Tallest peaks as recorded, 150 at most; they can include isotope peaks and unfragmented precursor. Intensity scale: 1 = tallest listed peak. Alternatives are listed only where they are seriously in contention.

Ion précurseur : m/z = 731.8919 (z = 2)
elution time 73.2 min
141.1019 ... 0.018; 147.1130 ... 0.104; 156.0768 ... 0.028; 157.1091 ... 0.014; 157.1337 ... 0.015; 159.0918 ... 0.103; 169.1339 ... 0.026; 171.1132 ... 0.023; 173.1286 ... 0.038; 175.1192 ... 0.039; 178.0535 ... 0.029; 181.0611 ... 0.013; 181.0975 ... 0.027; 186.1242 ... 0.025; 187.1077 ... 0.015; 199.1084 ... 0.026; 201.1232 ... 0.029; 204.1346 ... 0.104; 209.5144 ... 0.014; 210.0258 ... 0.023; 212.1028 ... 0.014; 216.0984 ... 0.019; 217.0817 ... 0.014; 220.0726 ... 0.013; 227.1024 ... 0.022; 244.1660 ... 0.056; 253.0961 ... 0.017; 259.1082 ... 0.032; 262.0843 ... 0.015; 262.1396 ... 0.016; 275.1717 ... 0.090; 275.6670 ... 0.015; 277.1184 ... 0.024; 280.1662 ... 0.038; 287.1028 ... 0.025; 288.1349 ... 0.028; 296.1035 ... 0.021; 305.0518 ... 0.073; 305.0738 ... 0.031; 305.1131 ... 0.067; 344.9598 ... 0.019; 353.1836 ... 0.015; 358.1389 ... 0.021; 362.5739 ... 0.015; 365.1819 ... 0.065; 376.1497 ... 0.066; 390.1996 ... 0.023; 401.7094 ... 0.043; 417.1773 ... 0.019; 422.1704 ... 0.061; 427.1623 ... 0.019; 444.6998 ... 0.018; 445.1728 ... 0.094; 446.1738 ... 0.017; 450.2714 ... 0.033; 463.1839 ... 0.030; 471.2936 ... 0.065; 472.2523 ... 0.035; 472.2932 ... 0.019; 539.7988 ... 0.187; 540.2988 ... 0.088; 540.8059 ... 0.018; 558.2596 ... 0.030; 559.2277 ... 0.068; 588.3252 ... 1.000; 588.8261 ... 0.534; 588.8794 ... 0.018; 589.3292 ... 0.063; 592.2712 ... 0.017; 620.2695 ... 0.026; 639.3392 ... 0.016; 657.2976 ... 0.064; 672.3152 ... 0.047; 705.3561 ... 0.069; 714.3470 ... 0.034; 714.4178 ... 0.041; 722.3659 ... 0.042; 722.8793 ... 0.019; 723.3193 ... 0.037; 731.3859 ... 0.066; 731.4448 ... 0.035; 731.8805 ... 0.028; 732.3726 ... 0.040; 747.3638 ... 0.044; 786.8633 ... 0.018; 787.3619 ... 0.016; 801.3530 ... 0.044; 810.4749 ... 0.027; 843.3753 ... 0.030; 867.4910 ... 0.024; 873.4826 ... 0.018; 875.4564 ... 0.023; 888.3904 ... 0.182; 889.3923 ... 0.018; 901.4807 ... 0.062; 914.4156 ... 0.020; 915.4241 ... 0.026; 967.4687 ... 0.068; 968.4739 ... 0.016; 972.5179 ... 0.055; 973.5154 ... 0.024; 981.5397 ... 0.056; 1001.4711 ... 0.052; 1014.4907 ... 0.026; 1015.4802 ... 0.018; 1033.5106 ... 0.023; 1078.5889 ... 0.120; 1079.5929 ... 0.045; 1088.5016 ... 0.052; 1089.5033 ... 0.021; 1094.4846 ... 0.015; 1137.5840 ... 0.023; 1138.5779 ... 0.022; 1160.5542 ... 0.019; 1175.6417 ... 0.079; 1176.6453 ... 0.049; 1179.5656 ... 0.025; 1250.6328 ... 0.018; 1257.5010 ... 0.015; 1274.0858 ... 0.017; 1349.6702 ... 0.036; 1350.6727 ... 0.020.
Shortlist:
* WTPPGGGPELPVAGK (near certain, 99%)
Mods: none
Formula: C68H103N17O19
Precursor error: +5.2 ppm
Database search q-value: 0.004
Precursor neutral mass: 1461.769 Da
Order not shown by the fragments: W1-T2, P8-L10, P11-V12
Labelled peaks:
| m/z | ion |
|---|---|
| 147.11 | y1 |
| 159.09 | immonium W |
| 171.11 | int. VA |
| 181.10 | int. TP-H2O |
| 186.12 | y2-H2O |
| 187.11 | y2-NH3 |
| 199.11 | int. TP |
| 204.13 | y2 |
| 212.10 | int. PGG |
| 227.10 | int. PE |
| 275.17 | y3 |
| 288.13 | b2 |
| 353.18 | int. TPPG |
| 471.29 | y5 |
| 472.29 | y5 M+1 |
| 539.80 | y12^2 |
| 540.30 | y12^2 M+1 |
| 588.33 | y13^2 |
| 588.83 | y13^2 M+1 |
| 589.33 | y13^2 M+2 |
| 722.88 | precursor-H2O^2 |
| 810.47 | y8 |
| 867.49 | y9 |
| 981.54 | y11 |
| 1078.59 | y12 |
| 1079.59 | y12 M+1 |
| 1175.64 | y13 |
| 1176.65 | y13 M+1 |

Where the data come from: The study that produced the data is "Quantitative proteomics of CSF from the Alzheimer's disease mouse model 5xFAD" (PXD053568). This sample is of Mus musculus origin. Experimental condition: material: cerebrospinal fluid. Protease for the digest: trypsin. MS2 spectra: HCD, acquired on Q Exactive HF.